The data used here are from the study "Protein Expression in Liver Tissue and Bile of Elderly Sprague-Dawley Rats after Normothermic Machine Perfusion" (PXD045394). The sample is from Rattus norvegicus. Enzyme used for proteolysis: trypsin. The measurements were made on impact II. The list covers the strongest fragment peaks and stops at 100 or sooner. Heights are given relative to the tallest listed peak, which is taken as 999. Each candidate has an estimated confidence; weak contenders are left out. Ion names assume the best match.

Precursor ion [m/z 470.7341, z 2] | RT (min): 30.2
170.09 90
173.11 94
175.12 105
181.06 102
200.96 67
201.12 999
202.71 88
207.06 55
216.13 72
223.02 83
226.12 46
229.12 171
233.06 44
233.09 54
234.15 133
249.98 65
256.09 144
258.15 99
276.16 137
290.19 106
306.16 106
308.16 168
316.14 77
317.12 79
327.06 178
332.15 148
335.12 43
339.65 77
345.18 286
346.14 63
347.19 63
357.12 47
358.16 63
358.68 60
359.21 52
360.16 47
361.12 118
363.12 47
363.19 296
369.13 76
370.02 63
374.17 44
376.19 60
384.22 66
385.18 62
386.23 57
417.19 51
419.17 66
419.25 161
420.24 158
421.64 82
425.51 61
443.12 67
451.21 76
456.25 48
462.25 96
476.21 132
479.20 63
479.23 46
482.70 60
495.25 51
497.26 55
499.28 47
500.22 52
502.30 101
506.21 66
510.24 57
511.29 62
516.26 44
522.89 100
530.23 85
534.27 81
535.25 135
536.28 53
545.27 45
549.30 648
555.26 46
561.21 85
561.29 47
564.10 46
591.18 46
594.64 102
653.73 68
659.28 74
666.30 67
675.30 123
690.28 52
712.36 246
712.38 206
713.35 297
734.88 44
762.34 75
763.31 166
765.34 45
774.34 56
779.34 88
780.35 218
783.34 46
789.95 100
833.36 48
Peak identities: a2 = 201.12; y5 = 549.30; y3 = 363.19; y3-H2O = 345.18; y6 = 712.36; b2 = 229.12; y2 = 234.15; y4 = 462.25; y2-H2O = 216.13; b3-H2O = 374.17
Putative IDs:
1. DLYSVESK	98%
Mods: none | Formula: C41H65N9O16 | Theoretical neutral mass: 939.4549 Da | Explained intensity: 29% | Cleavages seen: 5 of 7 | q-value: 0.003 | Protein's organism: Rattus norvegicus | Neutral mass: 939.454 Da